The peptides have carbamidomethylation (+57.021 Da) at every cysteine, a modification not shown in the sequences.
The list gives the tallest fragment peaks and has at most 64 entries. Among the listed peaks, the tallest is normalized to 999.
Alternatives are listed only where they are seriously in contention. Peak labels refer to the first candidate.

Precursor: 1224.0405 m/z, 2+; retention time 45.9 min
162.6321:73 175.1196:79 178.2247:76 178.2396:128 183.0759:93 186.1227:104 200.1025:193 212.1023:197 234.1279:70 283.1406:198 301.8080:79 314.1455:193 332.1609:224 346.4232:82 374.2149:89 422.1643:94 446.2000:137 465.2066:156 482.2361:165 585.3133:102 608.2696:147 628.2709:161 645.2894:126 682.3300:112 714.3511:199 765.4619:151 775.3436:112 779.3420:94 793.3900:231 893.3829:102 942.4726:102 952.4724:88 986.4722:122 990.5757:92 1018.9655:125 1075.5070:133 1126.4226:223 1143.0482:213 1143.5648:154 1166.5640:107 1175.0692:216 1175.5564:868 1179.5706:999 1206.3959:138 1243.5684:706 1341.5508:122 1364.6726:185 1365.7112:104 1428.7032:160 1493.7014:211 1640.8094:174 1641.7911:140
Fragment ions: 175.12 [y1], 374.21 [y4], 893.38 [y9], 1341.55 [y13], 200.10 [b2], 314.15 [b3], 482.24 [b5], 645.29 [b6], 585.31 [y7-64], 714.35 [y8-64], 1243.57 [y13-98], 1428.70 [y15-98], 1075.51 [y21-98(2+)], 183.08 [b2-17], 465.21 [b5-17], 628.27 [b6-17], 775.34 [b7-17], 283.14 [internal NPA], 332.16 [internal PAY], 446.20 [internal NPAY], 608.27 [internal PAYFE]
Possible sequences: {"AQNPAYFEGKPAS(+79.97)LDEGAM(+15.99)AGAR": "90%"}
Mods: phosphorylation on S13 and oxidation on M19
Formula: C101H156N29O38PS
Error: +1.6 ppm
Intensity explained: 38%
Backbone bonds with an ion: 8 of 22
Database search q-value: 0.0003
Neutral mass: 2446.066 Da
Residues whose order the peaks leave open: A1-Q2, P4-A5, F7-K10, P11-L14, D15-M19, A20-A22

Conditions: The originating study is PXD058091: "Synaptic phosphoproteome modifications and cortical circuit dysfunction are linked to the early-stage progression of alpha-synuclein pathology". Organism of origin: Mus musculus. Enzymatic digestion was performed using trypsin. Instrument: Orbitrap Fusion Lumos (fragmentation by HCD).